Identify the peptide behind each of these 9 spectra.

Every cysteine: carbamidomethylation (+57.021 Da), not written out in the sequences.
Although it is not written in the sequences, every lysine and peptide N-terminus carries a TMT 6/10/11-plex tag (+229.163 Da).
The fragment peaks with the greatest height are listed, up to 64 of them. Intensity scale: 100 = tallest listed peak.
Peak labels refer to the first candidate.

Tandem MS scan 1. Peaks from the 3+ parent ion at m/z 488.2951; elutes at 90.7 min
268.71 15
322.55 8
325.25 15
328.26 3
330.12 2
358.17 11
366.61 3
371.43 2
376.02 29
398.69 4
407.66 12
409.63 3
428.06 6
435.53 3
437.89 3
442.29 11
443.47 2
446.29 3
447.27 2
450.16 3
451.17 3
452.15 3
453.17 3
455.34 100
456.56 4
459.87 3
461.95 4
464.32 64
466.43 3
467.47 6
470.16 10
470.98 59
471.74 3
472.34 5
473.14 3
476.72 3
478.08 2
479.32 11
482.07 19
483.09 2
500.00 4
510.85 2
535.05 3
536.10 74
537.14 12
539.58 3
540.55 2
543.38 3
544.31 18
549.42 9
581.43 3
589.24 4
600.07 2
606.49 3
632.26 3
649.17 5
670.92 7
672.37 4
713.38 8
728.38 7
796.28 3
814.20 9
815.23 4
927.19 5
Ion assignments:
y1 +K: 376.02
y2 +C: 536.10
y2^2: 268.71
y3 +I: 649.17
y3^2: 325.25
b2 +QI: 470.98
b3 +E: 600.07
b5 +IT: 814.20
b5^2: 407.66
b6^2 +I: 464.32
b6-18^2: 455.34
b1 or y1-18: 358.17
b7^2 or y7-18^2: 544.31
parent-18^3: 482.07
y2 M+1: 537.14
b5 M+1: 815.23
Peptide: QIEITICK
Estimated confidence: confident
Formula: C59[13C]8H117N13[15N]2O18S | Monoisotopic mass: 1461.8631 Da | Intensity explained: 69% | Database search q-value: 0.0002 | Organism: Mus musculus | Measured neutral mass: 1461.863 Da

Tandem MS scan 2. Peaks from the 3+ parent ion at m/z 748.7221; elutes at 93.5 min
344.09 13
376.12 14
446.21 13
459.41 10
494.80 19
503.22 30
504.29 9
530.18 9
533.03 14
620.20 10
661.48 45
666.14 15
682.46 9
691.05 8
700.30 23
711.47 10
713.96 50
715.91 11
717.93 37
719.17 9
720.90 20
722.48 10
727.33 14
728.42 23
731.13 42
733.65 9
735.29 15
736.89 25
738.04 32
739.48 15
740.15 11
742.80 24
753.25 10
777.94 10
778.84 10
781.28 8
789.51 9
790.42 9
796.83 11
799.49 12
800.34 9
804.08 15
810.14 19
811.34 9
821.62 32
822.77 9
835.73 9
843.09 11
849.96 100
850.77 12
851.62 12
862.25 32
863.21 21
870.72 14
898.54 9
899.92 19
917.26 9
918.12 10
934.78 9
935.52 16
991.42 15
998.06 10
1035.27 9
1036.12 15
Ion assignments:
y4: 446.21
y5 +G: 503.22
y6 +Y: 666.14
y7 +S: 753.25
y8 +G: 810.14
y14^2: 720.90
b7: 917.26
b11^2: 661.48
b12^2 +L: 717.93
b16^2: 899.92
b19^2 +SLA: 1035.27
b15-18^2: 862.25
parent-18^3: 742.80
y5 M+1: 504.29
y8 M+1: 811.34
Peptide: FDGGVVIAADM(+15.99)LGSYGSLAR
Estimated confidence: fairly confident
Formula: C96[13C]4H159N24[15N]O31S | Monoisotopic mass: 2243.1459 Da | Intensity explained: 27% | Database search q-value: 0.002 | Organism: Mus musculus | Measured neutral mass: 2243.144 Da

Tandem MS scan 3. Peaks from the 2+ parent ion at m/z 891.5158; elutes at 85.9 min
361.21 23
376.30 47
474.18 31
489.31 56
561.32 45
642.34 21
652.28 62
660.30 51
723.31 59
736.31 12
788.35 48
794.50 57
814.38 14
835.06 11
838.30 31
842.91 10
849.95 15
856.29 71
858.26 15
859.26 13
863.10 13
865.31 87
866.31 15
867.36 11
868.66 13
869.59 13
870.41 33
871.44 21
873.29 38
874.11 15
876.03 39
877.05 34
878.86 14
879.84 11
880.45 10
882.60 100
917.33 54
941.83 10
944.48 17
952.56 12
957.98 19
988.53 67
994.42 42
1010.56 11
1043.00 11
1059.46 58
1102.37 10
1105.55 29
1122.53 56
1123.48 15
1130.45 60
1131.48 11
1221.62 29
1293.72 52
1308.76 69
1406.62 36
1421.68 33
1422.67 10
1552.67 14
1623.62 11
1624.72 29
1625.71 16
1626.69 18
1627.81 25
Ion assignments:
y1 +K: 376.30
y2 +L: 489.31
y3 +Y: 652.28
y4 +A: 723.31
y5 +A: 794.50
y6 +A: 865.31
y7 +E: 994.42
y8 +Q: 1122.53
y9 +V: 1221.62
y10 +S: 1308.76
y11 +L: 1421.68
b1 +M: 361.21
b2 +L: 474.18
b3 +S: 561.32
b4 +V: 660.30
b5 +Q: 788.35
b6 +E: 917.33
b7 +A: 988.53
b8 +A: 1059.46
b9 +A: 1130.45
b10 +Y: 1293.72
b11 +L: 1406.62
y8-17: 1105.55
b4-18: 642.34
parent-18^2: 882.60
y6 M+1: 866.31
y8 M+1: 1123.48
b9 M+1: 1131.48
y11 M+1: 1422.67
Peptide: MLSVQEAAAYLK
Estimated confidence: confident
Formula: C75[13C]8H138N16[15N]2O22S | Monoisotopic mass: 1781.0163 Da | Intensity explained: 67% | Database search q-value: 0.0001 | Organism: Mus musculus | Measured neutral mass: 1781.017 Da

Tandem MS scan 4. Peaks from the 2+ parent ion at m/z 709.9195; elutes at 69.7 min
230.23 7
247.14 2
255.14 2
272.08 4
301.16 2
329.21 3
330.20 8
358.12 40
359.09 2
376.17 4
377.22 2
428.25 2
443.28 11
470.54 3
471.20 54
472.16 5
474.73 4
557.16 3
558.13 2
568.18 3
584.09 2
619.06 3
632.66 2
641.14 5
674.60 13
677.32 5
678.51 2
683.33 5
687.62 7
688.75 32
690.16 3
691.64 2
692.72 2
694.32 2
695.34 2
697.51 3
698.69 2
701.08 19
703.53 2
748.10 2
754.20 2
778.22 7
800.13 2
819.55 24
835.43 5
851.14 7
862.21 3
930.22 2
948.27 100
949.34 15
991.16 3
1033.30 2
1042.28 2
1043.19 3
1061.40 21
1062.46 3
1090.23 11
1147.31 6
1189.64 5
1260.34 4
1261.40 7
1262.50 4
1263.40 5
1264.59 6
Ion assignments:
y2 +PR: 272.08
y5 +PTN: 584.09
y6 +G: 641.14
y7 +L: 754.20
y8 +P: 851.14
y9 +P: 948.27
y9^2: 474.73
y10 +L: 1061.40
b1 +Q: 358.12
b2 +L: 471.20
b3 +P: 568.18
b5 +PL: 778.22
b6 +G: 835.43
b9 +PTN: 1147.31
a1: 330.20
a2: 443.28
b1 M+1: 359.09
b2 M+1: 472.16
y9 M+1: 949.34
y10 M+1: 1062.46
Peptide: QLPPLGPTNPR
Estimated confidence: confident
Formula: C61[13C]4H108N17[15N]O17 | Monoisotopic mass: 1417.8244 Da | Intensity explained: 58% | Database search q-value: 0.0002 | Organism: Mus musculus | Measured neutral mass: 1417.824 Da

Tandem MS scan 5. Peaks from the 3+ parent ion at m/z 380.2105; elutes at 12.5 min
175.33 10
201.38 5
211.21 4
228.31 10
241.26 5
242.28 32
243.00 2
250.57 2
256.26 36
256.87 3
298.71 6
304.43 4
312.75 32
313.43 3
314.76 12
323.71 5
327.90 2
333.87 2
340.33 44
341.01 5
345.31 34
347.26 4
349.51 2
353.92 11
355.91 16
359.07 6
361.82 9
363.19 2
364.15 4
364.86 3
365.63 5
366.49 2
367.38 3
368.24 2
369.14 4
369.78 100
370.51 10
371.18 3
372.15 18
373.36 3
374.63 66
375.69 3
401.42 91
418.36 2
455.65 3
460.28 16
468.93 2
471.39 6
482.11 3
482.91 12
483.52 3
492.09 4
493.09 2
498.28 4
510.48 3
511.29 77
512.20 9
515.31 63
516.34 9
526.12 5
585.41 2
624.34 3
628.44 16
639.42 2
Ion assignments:
y1 +R: 175.33
y3 +PE: 401.42
y4 +N: 515.31
y5 +L: 628.44
y5^2: 314.76
b3 +GSH: 511.29
b4^2 +L: 312.75
b5^2 +N: 369.78
b7^2 +PE: 482.91
b3^2 or y6^3: 256.26
parent-18^3: 374.63
b3 M+1: 512.20
y4 M+1: 516.34
Peptide: GSHLNPER
Estimated confidence: confident
Formula: C45[13C]4H80N15[15N]O15 | Monoisotopic mass: 1137.6094 Da | Intensity explained: 61% | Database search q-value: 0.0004 | Organism: Mus musculus | Measured neutral mass: 1137.610 Da

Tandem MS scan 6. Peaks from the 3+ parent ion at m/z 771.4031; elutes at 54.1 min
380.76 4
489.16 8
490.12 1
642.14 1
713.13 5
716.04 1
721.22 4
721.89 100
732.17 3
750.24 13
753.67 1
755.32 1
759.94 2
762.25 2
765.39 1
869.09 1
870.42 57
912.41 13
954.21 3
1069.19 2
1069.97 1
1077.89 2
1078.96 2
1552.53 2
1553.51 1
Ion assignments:
y3 +WQR: 489.16
y5^2 +RD: 380.76
y11^2: 721.89
b5: 755.32
b6 +D: 870.42
b14^2: 912.41
y3 M+1: 490.12
Peptide: GQVQLDPQTLQDRDWQR
Estimated confidence: fairly confident
Formula: C96[13C]4H159N30[15N]O32 | Monoisotopic mass: 2311.1872 Da | Intensity explained: 79% | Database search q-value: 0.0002 | Organism: Mus musculus | Measured neutral mass: 2311.187 Da

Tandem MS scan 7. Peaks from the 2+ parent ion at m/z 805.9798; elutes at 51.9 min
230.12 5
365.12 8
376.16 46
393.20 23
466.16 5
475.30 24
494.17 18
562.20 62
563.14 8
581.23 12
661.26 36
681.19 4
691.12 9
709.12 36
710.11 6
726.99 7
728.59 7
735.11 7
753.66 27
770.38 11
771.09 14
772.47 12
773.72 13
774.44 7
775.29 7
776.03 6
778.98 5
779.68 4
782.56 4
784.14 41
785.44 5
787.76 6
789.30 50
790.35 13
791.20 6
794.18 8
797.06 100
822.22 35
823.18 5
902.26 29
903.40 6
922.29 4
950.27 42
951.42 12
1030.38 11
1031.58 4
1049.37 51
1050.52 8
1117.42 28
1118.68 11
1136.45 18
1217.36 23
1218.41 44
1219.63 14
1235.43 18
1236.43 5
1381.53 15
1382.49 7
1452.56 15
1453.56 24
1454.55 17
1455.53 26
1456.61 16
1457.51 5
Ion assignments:
y1 +K: 376.16
y2 +V: 475.30
y3 +S: 562.20
y4 +V: 661.26
y5 +Q: 789.30
y6 +L: 902.26
y7 +Q: 1030.38
y8 +S: 1117.42
y9 +T: 1218.41
b1 +Y: 393.20
b2 +T: 494.17
b3 +S: 581.23
b4 +Q: 709.12
b5 +L: 822.22
b6 +Q: 950.27
b7 +V: 1049.37
b8 +S: 1136.45
b9 +V: 1235.43
b4-18: 691.12
b9-18: 1217.36
a1: 365.12
a2: 466.16
a4: 681.19
a5: 794.18
a6: 922.29
parent-18^2: 797.06
b4 M+1: 710.11
y5 M+1: 790.35
b5 M+1: 823.18
y6 M+1: 903.40
b6 M+1: 951.42
b7 M+1: 1050.52
b9 M+1: 1236.43
Peptide: YTSQLQVSVK
Estimated confidence: confident
Formula: C67[13C]8H125N15[15N]2O21 | Monoisotopic mass: 1609.9445 Da | Intensity explained: 69% | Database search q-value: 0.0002 | Organism: Mus musculus | Measured neutral mass: 1609.945 Da

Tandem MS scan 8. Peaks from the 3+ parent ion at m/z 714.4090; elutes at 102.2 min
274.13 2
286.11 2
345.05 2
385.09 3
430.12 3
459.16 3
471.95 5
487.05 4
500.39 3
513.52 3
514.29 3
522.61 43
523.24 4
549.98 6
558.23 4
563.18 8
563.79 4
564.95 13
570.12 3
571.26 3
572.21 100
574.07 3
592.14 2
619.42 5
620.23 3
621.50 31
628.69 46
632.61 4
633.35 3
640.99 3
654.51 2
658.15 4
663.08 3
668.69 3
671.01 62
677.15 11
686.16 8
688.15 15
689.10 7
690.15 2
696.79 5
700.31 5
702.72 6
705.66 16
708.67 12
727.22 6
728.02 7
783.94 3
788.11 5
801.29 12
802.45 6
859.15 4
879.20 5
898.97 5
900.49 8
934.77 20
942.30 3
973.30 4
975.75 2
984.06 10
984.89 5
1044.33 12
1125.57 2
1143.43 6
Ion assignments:
y2 +VR: 274.13
y3 +A: 345.05
y4 +N: 459.16
y6 +DN: 688.15
y7 +L: 801.29
y8 +V: 900.49
y10^2 +EL: 572.21
b4: 558.23
b10^2: 564.95
b11^2 +L: 621.50
b12^2 +V: 671.01
b17^2: 934.77
b18^2 +V: 984.06
parent-18^3: 708.67
y6 M+1: 689.10
y7 M+1: 802.45
Peptide: VGATLTGIGELVLDNNAVR
Estimated confidence: confident
Formula: C90[13C]4H162N25[15N]O30 | Monoisotopic mass: 2140.2055 Da | Intensity explained: 51% | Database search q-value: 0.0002 | Organism: Mus musculus | Measured neutral mass: 2140.205 Da

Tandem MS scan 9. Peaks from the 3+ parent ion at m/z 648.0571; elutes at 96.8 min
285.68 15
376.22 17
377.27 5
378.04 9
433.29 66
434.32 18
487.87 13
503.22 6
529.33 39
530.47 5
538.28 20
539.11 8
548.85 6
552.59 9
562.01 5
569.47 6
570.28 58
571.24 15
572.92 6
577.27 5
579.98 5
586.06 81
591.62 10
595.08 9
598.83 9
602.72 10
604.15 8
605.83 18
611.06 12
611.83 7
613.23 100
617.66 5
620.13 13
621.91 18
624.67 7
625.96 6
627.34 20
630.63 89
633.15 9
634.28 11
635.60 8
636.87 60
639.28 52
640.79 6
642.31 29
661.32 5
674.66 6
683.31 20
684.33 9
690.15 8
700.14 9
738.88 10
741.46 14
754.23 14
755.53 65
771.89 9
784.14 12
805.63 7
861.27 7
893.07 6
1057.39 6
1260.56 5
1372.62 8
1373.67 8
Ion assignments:
y1 +K: 376.22
y2 +G: 433.29
y3 +H: 570.28
y3^2: 285.68
y4 +L: 683.31
y5 +A: 754.23
b4: 661.32
b6 +SL: 861.27
b7^2 +L: 487.87
b8^2 +T: 538.28
b9^2 +I: 595.08
b10^2 +A: 630.63
b11 +L: 1372.62
b12^2 +H: 755.53
b13^2 +G: 784.14
b8-18^2: 529.33
b9-18^2: 586.06
parent-18^3: 642.31
y1 M+1: 377.27
y2 M+1: 434.32
y3 M+1: 571.24
y4 M+1: 684.33
b11 M+1: 1373.67
Peptide: CSLASLLTIALHGK
Estimated confidence: confident
Formula: C81[13C]8H154N20[15N]2O23S | Monoisotopic mass: 1941.1487 Da | Intensity explained: 54% | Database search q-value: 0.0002 | Organism: Mus musculus | Measured neutral mass: 1941.149 Da

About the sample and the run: The sample was sourced from Mus musculus. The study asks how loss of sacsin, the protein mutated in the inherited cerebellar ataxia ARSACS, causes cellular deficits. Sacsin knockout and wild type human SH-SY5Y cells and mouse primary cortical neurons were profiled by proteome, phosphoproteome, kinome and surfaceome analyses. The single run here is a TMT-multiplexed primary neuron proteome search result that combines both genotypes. Digestion protease: trypsin. The data were collected using CID fragmentation. MS2 resolution: low (0.5 m/z tolerance).